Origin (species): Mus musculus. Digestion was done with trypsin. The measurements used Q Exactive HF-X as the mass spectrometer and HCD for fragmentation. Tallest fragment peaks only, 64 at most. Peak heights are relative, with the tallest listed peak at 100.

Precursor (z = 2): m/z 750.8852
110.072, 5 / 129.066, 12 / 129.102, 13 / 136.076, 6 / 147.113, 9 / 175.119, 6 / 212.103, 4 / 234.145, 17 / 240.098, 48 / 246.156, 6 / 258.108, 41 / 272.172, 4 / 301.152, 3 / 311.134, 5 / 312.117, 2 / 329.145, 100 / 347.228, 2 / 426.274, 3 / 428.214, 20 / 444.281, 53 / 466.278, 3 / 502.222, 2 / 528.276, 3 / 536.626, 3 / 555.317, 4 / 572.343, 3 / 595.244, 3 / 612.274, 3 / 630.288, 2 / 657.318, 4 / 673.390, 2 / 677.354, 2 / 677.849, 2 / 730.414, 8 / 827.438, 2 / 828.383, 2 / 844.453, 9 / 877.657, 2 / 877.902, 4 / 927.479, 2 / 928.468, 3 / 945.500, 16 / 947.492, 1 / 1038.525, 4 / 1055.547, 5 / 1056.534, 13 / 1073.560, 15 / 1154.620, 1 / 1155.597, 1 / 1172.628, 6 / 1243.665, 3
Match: (ac)-SQAVQTNGTQPLSK (very strong)
PTMs: acetylation on the N-terminus; Formula: C62H105N19O24; Calculated monoisotopic mass: 1499.7580 Da; Precursor error: -1.4 ppm; Cleavages seen: 12 of 13; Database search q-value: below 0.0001; Protein's organism: Mus musculus; Order not fixed by the main ion series: S1-Q2
Peak identities:
110.072, 5 <?> / 129.066, 12 <?> / 129.102, 13 <y1-H2O> / 136.076, 6 <?> / 147.113, 9 <y1> / 175.119, 6 <?> / 212.103, 4 <?> / 234.145, 17 <y2> / 240.098, 48 <b2-H2O> / 246.156, 6 <?> / 258.108, 41 <b2> / 272.172, 4 <?> / 301.152, 3 <a3> / 311.134, 5 <b3-H2O> / 312.117, 2 <b3-NH3> / 329.145, 100 <b3> / 347.228, 2 <y3> / 426.274, 3 <y4-H2O> / 428.214, 20 <b4> / 444.281, 53 <y4> / 466.278, 3 <?> / 502.222, 2 <?> / 528.276, 3 <y10-H2O^2> / 536.626, 3 <?> / 555.317, 4 <y5-NH3> / 572.343, 3 <y5> / 595.244, 3 <?> / 612.274, 3 <?> / 630.288, 2 <?> / 657.318, 4 <b6> / 673.390, 2 <y6> / 677.354, 2 <y13-H2O^2> / 677.849, 2 <y13-NH3^2> / 730.414, 8 <y7> / 827.438, 2 <?> / 828.383, 2 <b8> / 844.453, 9 <y8> / 877.657, 2 <?> / 877.902, 4 <?> / 927.479, 2 <?> / 928.468, 3 <y9-NH3> / 945.500, 16 <y9> / 947.492, 1 <?> / 1038.525, 4 <?> / 1055.547, 5 <y10-H2O> / 1056.534, 13 <y10-NH3> / 1073.560, 15 <y10> / 1154.620, 1 <y11-H2O> / 1155.597, 1 <y11-NH3> / 1172.628, 6 <y11> / 1243.665, 3 <y12>